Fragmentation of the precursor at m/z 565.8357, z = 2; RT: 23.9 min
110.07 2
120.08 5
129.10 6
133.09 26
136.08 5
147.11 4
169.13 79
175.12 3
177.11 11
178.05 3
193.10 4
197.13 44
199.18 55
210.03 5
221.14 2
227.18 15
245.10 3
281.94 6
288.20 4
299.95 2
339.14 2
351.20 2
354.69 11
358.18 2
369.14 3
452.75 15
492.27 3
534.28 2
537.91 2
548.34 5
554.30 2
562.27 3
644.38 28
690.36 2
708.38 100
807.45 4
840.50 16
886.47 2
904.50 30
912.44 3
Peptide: LIPVPM[Oxidation]IGFK (prob. 0.99)
Error: -0.1 ppm
Intensity explained: 81%
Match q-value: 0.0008
Explained peaks: {"120.08": "Imm-F", "129.10": "y1-18", "147.11": "y1", "169.13": "int PV-28", "197.13": "int PV", "199.18": "a2", "227.18": "b2", "245.10": "int PM[Oxidation]", "351.20": "y3", "354.69": "y6^2+", "358.18": "int PM[Oxidation]I", "452.75": "y8^2+", "554.30": "int PVPM[Oxidation]I", "562.27": "int PM[Oxidation]IGF", "644.38": "y6-64", "708.38": "y6", "807.45": "y7", "840.50": "y8-64", "904.50": "y8"}

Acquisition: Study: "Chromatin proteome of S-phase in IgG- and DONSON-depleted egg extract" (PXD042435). Species sampled: Xenopus laevis. Recorded for this sample: material: egg extract replicating chromatin; fraction: band 08. The enzyme used for digestion was trypsin. Tandem mass spectra were obtained on Orbitrap Fusion Lumos.